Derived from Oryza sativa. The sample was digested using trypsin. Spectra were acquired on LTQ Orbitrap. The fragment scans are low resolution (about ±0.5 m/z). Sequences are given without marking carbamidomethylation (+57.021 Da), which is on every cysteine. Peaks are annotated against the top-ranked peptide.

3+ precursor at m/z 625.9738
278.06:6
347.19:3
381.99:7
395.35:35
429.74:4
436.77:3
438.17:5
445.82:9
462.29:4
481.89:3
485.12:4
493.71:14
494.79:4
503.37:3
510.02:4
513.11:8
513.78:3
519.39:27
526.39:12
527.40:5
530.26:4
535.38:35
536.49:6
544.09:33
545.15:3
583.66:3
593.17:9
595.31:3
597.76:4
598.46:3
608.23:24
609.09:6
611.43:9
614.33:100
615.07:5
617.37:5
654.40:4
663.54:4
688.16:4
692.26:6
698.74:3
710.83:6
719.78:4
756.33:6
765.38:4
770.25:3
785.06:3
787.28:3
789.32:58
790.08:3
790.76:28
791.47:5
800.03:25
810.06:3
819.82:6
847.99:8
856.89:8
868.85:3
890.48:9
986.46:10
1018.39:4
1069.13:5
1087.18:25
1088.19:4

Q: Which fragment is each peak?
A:
347.19: y3 +SLK
462.29: y4 +D
593.17: y5 +M
692.26: y6 +V
789.32: y7 +P
395.35: y7++
890.48: y8 +T
445.82: y8++
1018.39: y9 +Q
719.78: y13++
856.89: y15++ +NC
278.06: b2 +YN
438.17: b3 +C
688.16: b5 +IH
787.28: b6 +V
986.46: b8 +AQ
493.71: b8++
544.09: b9++ +T
765.38: b13++
790.76: y14-H2O++
847.99: y15-H2O++
770.25: b6-NH3
535.38: b9-H2O++
800.03: y14++ or b14-H2O++

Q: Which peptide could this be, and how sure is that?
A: YNCIHVAQTPVMDSLK (near certain)

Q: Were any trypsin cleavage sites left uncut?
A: Missed cleavages: none.